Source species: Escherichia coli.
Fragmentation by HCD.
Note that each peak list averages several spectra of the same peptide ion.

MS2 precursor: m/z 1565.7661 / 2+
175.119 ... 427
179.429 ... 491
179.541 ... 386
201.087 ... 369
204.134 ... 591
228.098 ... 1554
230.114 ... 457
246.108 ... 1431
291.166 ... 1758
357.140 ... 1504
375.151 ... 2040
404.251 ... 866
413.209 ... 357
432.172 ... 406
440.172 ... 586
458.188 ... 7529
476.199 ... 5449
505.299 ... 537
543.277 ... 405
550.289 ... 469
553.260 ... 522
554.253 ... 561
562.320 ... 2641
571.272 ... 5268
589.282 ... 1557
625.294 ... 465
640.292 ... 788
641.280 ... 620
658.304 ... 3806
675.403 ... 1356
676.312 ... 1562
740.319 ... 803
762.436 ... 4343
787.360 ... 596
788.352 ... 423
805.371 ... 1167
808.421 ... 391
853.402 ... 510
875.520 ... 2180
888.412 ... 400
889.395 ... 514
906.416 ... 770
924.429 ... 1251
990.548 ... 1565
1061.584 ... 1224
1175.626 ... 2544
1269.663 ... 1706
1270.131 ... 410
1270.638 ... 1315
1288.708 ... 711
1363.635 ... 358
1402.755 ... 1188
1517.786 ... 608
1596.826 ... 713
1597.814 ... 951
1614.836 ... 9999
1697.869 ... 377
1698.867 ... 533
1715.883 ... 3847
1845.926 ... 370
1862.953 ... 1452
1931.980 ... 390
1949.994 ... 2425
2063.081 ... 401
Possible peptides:
* AIC[Carbamidomethyl]SFASTETLSFTPDNINADISLGTLSGK	0.99
Mods: carbamidomethylation on C3
Labelled peaks:
m/z 204.13: y2
m/z 291.17: y3
m/z 404.25: y4
m/z 505.30: y5
m/z 562.32: y6
m/z 675.40: y7
m/z 762.44: y8
m/z 875.52: y9
m/z 990.55: y10
m/z 1061.58: y11
m/z 1175.63: y12
m/z 1288.71: y13
m/z 1402.76: y14
m/z 1517.79: y15
m/z 1614.84: y16
m/z 1715.88: y17
m/z 1862.95: y18
m/z 1949.99: y19
m/z 2063.08: y20
m/z 1596.83: y16-18
m/z 1597.81: y16-17
m/z 1697.87: y17-18
m/z 1698.87: y17-17
m/z 1845.93: y18-17
m/z 1931.98: y19-18
m/z 413.21: int. NINA
m/z 554.25: int. PDNIN
m/z 625.29: int. PDNINA